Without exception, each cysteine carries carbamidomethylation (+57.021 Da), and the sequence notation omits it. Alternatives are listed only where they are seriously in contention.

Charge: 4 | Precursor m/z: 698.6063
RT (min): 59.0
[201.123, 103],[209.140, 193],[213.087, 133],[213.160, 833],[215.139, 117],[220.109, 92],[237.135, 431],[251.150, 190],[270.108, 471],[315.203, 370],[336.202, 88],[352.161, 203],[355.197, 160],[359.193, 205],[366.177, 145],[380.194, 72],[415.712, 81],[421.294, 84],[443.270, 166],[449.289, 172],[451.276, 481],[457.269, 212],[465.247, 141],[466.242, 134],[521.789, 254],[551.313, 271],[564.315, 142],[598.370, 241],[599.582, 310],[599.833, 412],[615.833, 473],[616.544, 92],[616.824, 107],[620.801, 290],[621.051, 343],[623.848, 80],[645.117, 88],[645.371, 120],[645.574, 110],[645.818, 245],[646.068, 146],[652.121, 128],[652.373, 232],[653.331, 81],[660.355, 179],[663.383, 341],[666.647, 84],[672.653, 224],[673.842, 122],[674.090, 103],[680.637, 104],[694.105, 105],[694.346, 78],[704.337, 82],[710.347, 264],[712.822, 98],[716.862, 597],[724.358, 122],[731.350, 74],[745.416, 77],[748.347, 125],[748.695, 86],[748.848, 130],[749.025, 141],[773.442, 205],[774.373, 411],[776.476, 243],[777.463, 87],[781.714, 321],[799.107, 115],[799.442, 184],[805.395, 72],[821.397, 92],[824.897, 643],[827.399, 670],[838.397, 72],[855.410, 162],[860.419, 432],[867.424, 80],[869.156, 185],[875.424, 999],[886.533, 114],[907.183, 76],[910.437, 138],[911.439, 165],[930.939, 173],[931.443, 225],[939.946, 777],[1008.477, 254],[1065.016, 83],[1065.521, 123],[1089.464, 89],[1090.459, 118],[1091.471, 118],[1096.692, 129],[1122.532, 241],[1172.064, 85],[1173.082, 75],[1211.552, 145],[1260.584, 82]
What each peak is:
598.370: y6
451.276: y8 2+ +FR
551.313: y10 2+ +AE
615.833: y11 2+ +E
716.862: y13 2+ +SD
774.373: y14 2+ +D
824.897: y15 2+ +T
875.424: y16 2+ +T
939.946: y17 2+ +E
1008.477: y18 2+ +H
672.653: y18 3+
1065.016: y19 2+ +L
710.347: y19 3+
1122.532: y20 2+ +D
748.695: y20 3+
1172.064: y21 2+ +V
781.714: y21 3+
827.399: y22 3+ +H
620.801: y22 4+
860.419: y23 3+ +V
673.842: y24 4+ +L
213.160: b2 +VL
449.289: b4 +VH
663.383: b6 +VD
457.269: b8 2+ +LH
521.789: b9 2+ +E
930.939: y17-H2O 2+
645.371: b6-H2O
421.294: a4
694.105: parent-H2O 4+
694.346: parent-NH3 4+
209.140: int VH-CO
237.135: int VH
251.150: int LH
336.202: int VHV
352.161: int HVD
366.177: int DLH
380.194: int LHE
465.247: int HVDL
621.051: y22 4+ isotope
674.090: y24 4+ isotope
749.025: y20 3+ isotope
931.443: y17-H2O 2+ isotope
1065.521: y19 2+ isotope
Proposed sequence: VLVHVDLHETTDSDEAEFRPALAAR
Confidence: confident
Mods: none
Molecular formula: C121H191N35O41
Precursor mass error: +0.9 ppm
Matched intensity: 61%
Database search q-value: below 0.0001
Measured neutral mass: 2790.396 Da

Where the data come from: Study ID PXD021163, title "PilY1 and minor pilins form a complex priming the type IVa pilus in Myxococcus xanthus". Organism of origin: Myxococcus xanthus DK 1622. Experimental condition: strain: DK1622 derivative. Proteolysis: trypsin. Data acquired on Q Exactive.